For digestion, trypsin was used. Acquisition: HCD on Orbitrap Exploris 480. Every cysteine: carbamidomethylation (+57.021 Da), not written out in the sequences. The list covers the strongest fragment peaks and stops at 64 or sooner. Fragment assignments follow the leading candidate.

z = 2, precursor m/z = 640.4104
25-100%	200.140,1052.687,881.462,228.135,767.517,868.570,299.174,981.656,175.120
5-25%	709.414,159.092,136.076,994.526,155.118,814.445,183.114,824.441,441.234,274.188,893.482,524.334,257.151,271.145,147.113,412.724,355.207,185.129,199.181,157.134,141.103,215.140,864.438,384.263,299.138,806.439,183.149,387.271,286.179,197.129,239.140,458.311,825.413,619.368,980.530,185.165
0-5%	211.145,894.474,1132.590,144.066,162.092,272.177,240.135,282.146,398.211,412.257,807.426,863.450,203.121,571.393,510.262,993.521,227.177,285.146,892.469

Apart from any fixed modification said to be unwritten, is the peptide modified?
No.

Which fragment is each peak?
175.120: y1, 458.311: y4, 571.393: y5, 767.517: y7, 384.263: y7^2, 868.570: y8, 981.656: y9, 1052.687: y10, 228.135: b2, 299.174: b3, 412.257: b4, 282.146: b3-NH3, 200.140: a2, 157.134: IA-CO internal, 185.129: IA internal, 197.129: PV internal, 199.181: LL-CO internal, 215.140: IT internal, 227.177: LL internal, 286.179: AIT internal

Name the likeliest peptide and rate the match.
NIAITPVIGLLR
Estimated confidence: confident